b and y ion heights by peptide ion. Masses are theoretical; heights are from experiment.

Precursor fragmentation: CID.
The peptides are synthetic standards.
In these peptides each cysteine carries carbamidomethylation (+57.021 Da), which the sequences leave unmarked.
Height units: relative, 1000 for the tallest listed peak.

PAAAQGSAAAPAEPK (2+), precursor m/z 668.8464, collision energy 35
240.13: 140 <b3>
244.17: 240 <y2>
311.17: 170 <b4>
342.19: 20 <y7^2>
373.21: 30 <y3>
421.22: 40 <y9^2>
439.23: 220 <b5>
444.25: 20 <y4>
449.74: 10 <y10^2>
496.25: 70 <b6>
513.76: 40 <y11^2>
541.30: 740 <y5>
549.28: 40 <y12^2>
583.28: 150 <b7>
584.80: 130 <y13^2>
612.34: 1000 <y6>
620.32: 180 <y14^2>
654.32: 240 <b8>
683.37: 320 <y7>
725.36: 150 <b9>
754.41: 290 <y8>
796.39: 360 <b10>
841.44: 230 <y9>
893.45: 40 <b11>
898.46: 910 <y10>
964.48: 40 <b12>
1026.52: 350 <y11>
1093.53: 400 <b13>
1097.56: 170 <y12>
1168.60: 190 <y13>
1190.58: 40 <b14>
1239.63: 20 <y14>

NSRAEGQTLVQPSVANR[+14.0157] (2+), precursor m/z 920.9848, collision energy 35
303.18: 20 <y2>
358.18: 110 <b3>
374.21: 50 <y3>
429.22: 40 <b4>
473.28: 30 <y4>
479.24: 20 <b9^2>
499.29: 20 <y9^2>
528.78: 20 <b10^2>
558.26: 620 <b5>
560.32: 50 <y5>
592.80: 20 <b11^2>
615.28: 60 <b6>
641.33: 40 <b12^2>
642.36: 10 <y12^2>
657.37: 630 <y6>
684.85: 20 <b13^2>
734.38: 30 <b14^2>
743.34: 90 <b7>
769.90: 20 <b15^2>
785.43: 250 <y7>
820.45: 180 <y15^2>
826.92: 70 <b16^2>
844.39: 80 <b8>
863.96: 180 <y16^2>
884.49: 320 <y8>
957.47: 160 <b9>
997.58: 160 <y9>
1056.54: 470 <b10>
1098.63: 200 <y10>
1184.60: 800 <b11>
1226.69: 60 <y11>
1281.65: 20 <b12>
1283.71: 1000 <y12>
1368.69: 40 <b13>
1412.75: 80 <y13>
1467.76: 80 <b14>
1483.79: 210 <y14>
1538.79: 80 <b15>
1652.84: 280 <b16>

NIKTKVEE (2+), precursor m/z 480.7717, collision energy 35
148.06: 34 <y1>
228.13: 172 <b2>
229.14: 52 <b4^2>
277.10: 34 <y2>
356.23: 34 <b3>
367.21: 155 <y6^2>
376.17: 69 <y3>
407.25: 190 <b7^2>
423.75: 190 <y7^2>
457.28: 121 <b4>
504.27: 52 <y4>
585.37: 52 <b5>
605.31: 431 <y5>
684.44: 121 <b6>
733.41: 1000 <y6>
813.48: 34 <b7>

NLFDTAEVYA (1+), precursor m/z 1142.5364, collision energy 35
490.23: 30 <b4>
591.28: 30 <b5>
653.31: 20 <y6>
662.31: 60 <b6>
768.34: 10 <y7>
791.36: 200 <b7>
890.43: 1000 <b8>
915.41: 20 <y8>
1053.49: 850 <b9>

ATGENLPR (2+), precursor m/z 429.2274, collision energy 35
173.09: 260 <b2>
175.12: 30 <y1>
272.17: 560 <y2>
343.19: 120 <y6^2>
359.16: 100 <b4>
385.26: 120 <y3>
393.71: 300 <y7^2>
473.20: 30 <b5>
499.30: 290 <y4>
586.28: 150 <b6>
628.34: 70 <y5>
683.34: 10 <b7>
685.36: 1000 <y6>

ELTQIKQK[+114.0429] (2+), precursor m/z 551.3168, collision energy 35
243.13: 70 <b2>
261.16: 170 <y1>
315.70: 10 <y4^2>
344.18: 50 <b3>
357.21: 10 <b6^2>
379.73: 50 <y5^2>
389.21: 90 <y2>
421.24: 130 <b7^2>
430.25: 450 <y6^2>
472.24: 80 <b4>
486.80: 80 <y7^2>
517.31: 1000 <y3>
585.32: 210 <b5>
630.39: 370 <y4>
713.42: 40 <b6>
758.45: 160 <y5>
841.48: 130 <b7>
859.50: 220 <y6>

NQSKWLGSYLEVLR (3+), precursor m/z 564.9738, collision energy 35
175.12: 30 <y1>
243.11: 130 <b2>
288.20: 60 <y2>
315.20: 60 <y5^2>
330.14: 20 <b3>
379.20: 40 <b6^2>
387.27: 200 <y3>
396.73: 80 <y6^2>
407.71: 30 <b7^2>
440.25: 60 <y7^2>
451.23: 70 <b8^2>
458.24: 20 <b4>
468.76: 30 <y8^2>
516.31: 620 <y4>
525.30: 20 <y9^2>
532.76: 210 <b9^2>
589.30: 190 <b10^2>
618.34: 20 <y10^2>
629.40: 420 <y5>
644.32: 60 <b5>
653.82: 130 <b11^2>
682.39: 80 <y11^2>
703.36: 80 <b12^2>
725.91: 1000 <y12^2>
757.40: 70 <b6>
759.90: 60 <b13^2>
789.94: 20 <y13^2>
792.46: 90 <y6>
814.42: 40 <b7>
879.49: 40 <y7>
901.45: 60 <b8>
936.51: 100 <y8>
1049.60: 10 <y9>
1064.52: 50 <b9>

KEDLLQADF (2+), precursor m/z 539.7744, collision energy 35
166.09: 409 <y1>
258.14: 32 <b2>
281.11: 462 <y2>
300.17: 21 <b5^2>
352.15: 419 <y3>
364.20: 75 <b6^2>
373.17: 54 <b3>
399.72: 32 <b7^2>
457.23: 828 <b8^2>
480.21: 742 <y4>
486.26: 398 <b4>
593.29: 280 <y5>
599.34: 914 <b5>
706.38: 43 <y6>
727.40: 979 <b6>
798.44: 624 <b7>
821.40: 21 <y7>
913.46: 1000 <b8>

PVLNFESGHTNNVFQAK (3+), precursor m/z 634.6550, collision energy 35
197.13: 50 <b2>
218.15: 10 <y2>
310.21: 30 <b3>
346.21: 10 <y3>
410.72: 20 <y7^2>
424.26: 20 <b4>
491.24: 20 <b9^2>
493.28: 40 <y4>
529.77: 30 <y9^2>
541.77: 40 <b10^2>
558.28: 20 <y10^2>
571.32: 20 <b5>
592.35: 30 <y5>
601.80: 90 <y11^2>
655.81: 20 <b12^2>
666.32: 50 <y12^2>
700.37: 20 <b6>
705.34: 30 <b13^2>
706.39: 30 <y6>
739.85: 110 <y13^2>
778.88: 10 <b14^2>
787.40: 30 <b7>
796.88: 250 <y14^2>
820.43: 30 <y7>
842.91: 10 <b15^2>
844.42: 210 <b8>
853.42: 1000 <y15^2>
878.43: 20 <b16^2>
902.95: 100 <y16^2>
921.48: 40 <y8>

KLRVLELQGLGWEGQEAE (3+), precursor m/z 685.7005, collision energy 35
219.10: 40 <y2>
348.14: 20 <y3>
370.24: 30 <b6^2>
426.79: 50 <b7^2>
476.20: 10 <y4>
490.82: 90 <b8^2>
497.36: 10 <b4>
519.33: 30 <b9^2>
533.22: 50 <y5>
575.87: 300 <b10^2>
604.38: 70 <b11^2>
610.44: 10 <b5>
662.26: 60 <y6>
697.42: 120 <b12^2>
739.48: 10 <b6>
761.94: 270 <b13^2>
790.45: 80 <b14^2>
848.34: 20 <y7>
854.48: 360 <b15^2>
905.36: 110 <y8>
907.46: 20 <y16^2>
919.00: 1000 <b16^2>
954.52: 990 <b17^2>
964.00: 30 <y17^2>
1075.47: 50 <y10>
1203.53: 10 <y11>

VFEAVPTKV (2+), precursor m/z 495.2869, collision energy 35
246.18: 40 <y2>
247.14: 370 <b2>
347.23: 20 <y3>
372.22: 30 <y7^2>
376.19: 150 <b3>
436.75: 70 <b8^2>
444.28: 1000 <y4>
445.75: 230 <y8^2>
447.22: 220 <b4>
543.35: 190 <y5>
546.29: 760 <b5>
614.39: 280 <y6>
743.43: 830 <y7>
744.39: 320 <b7>
872.49: 90 <b8>
890.50: 50 <y8>

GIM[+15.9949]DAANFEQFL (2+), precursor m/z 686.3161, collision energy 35
279.17: 50 <y2>
318.15: 40 <b3>
407.23: 80 <y3>
433.18: 30 <b4>
504.21: 190 <b5>
536.27: 110 <y4>
575.25: 920 <b6>
797.38: 1000 <y6>
836.36: 170 <b8>
868.42: 210 <y7>
939.46: 20 <y8>
965.40: 90 <b9>
1054.48: 20 <y9>
1093.46: 160 <b10>
1240.53: 60 <b11>